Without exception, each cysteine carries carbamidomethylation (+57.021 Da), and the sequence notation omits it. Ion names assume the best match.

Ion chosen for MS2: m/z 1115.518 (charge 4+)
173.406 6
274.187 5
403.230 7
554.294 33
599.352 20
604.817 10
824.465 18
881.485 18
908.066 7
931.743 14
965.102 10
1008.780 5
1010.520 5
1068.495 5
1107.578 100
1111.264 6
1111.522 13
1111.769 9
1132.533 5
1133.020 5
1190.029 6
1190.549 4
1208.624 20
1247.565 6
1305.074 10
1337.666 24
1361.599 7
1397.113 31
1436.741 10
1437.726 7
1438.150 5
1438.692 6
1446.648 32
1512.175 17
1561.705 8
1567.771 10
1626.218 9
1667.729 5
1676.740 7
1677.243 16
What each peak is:
y10 1107.58
y10++ 554.29
b26++ 1446.65
b25++ 1397.11
y12 1337.67
y11 1208.62
y5 599.35
y8 881.49
y7 824.47
b27++ 1512.18
b30++ iso1 1677.24
b25+++ 931.74
precursor-NH3++++ iso1 1111.52
y11++ 604.82
y13 1436.74
y14 1567.77
precursor-NH3++++ iso2 1111.77
b29++ 1626.22
b28++ 1561.71
b24+++ 908.07
b30++ 1676.74
b24++ 1361.60
y3 403.23
precursor-NH3++++ 1111.26
b20++ 1190.03
b30-H2O++ 1667.73
y2 274.19
b19++ 1132.53
b26-NH3++ 1438.15
y9 1010.52
b18++ 1068.50
Peptide call: VDVGW(+31.99)SEAPEAHHWELFLQDNDGGAVMVETPEGPQPVEVR - 0.15; else VDVGWSEAPEAHHW(+31.99)ELFLQDNDGGAVMVETPEGPQPVEVR - 0.15; else none of these - 0.70
Too few site-determining ions to place the modification firmly.

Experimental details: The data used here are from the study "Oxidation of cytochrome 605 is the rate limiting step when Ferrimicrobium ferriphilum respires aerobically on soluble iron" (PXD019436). Material from Ferrimicrobium acidiphilum DSM 19497 was analysed. Proteolytic enzyme: trypsin. Peptides were fragmented with HCD and the spectra were recorded on Orbitrap Fusion.